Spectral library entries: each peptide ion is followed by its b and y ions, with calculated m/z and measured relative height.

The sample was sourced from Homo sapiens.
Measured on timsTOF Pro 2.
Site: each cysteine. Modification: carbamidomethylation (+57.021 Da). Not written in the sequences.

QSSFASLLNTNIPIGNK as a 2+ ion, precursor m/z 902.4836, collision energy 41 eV
216.098 84 b2
318.177 99 y3
450.198 52 b4
528.314 88 y5
608.267 59 b6
641.398 75 y6
721.352 8 b7
755.441 68 y7
834.436 100 b8
856.489 94 y8
948.479 8 b9
970.532 41 y9
1083.616 39 y10
1196.700 45 y11
1276.653 9 b12
1283.732 23 y12

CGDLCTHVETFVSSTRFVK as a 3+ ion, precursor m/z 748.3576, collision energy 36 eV
325.703 55 y5++
333.086 61 b3
393.250 23 y3
422.657 9 b7++
446.170 44 b4
462.269 40 y8++
472.192 86 b8++
535.803 54 y9++
536.713 41 b9++
586.327 34 y10++
587.237 100 b10++
650.398 40 y5
650.848 59 y11++
660.771 65 b11++
707.249 15 b6
737.430 20 y6
768.912 5 y13++
819.436 56 y14++
824.462 68 y7
844.308 23 b7
899.451 27 y15++
923.531 42 y8
943.376 24 b8
955.993 47 y16++
999.446 41 b17++
1013.507 37 y17++
1042.017 61 y18++
1048.980 54 b18++
1070.599 38 y9
1072.419 26 b9
1171.647 13 y10
1173.466 22 b10
1300.690 40 y11
1320.535 30 b11
1399.758 15 y12
1506.635 4 b13

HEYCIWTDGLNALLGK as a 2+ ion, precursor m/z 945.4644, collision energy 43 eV
267.109 35 b2
430.172 100 b3
430.302 41 y4
590.203 39 b4
615.382 38 y6
703.287 32 b5
728.466 25 y7
785.488 50 y8
889.366 28 b6
900.515 33 y9
1001.563 28 y10
1105.441 49 b8
1162.462 36 b9
1187.642 30 y11
1300.726 24 y12
1460.757 43 y13
1623.820 4 y14

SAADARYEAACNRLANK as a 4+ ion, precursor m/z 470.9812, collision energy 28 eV
230.114 58 b3
261.156 53 y2
332.193 74 y3
445.277 71 y4
473.748 94 y8++
573.788 60 y10++
601.378 100 y5
655.320 40 y11++
715.421 44 y6
768.889 72 y13++
826.402 49 y14++
875.452 43 y7
946.489 56 y8
1017.526 33 y9
1309.632 37 y11

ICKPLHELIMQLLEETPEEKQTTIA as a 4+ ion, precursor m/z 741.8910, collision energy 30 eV
274.122 97 b2
508.767 66 y9++
559.290 81 y10++
661.388 29 y6
682.365 83 b11++
738.907 85 b12++
790.430 32 y7
795.449 72 b13++
859.970 100 b14++
878.455 81 b7
924.492 89 b15++
975.015 53 b16++
991.539 35 b8
1016.526 71 y9
1104.623 39 b9
1152.584 63 b19++
1331.185 38 b22++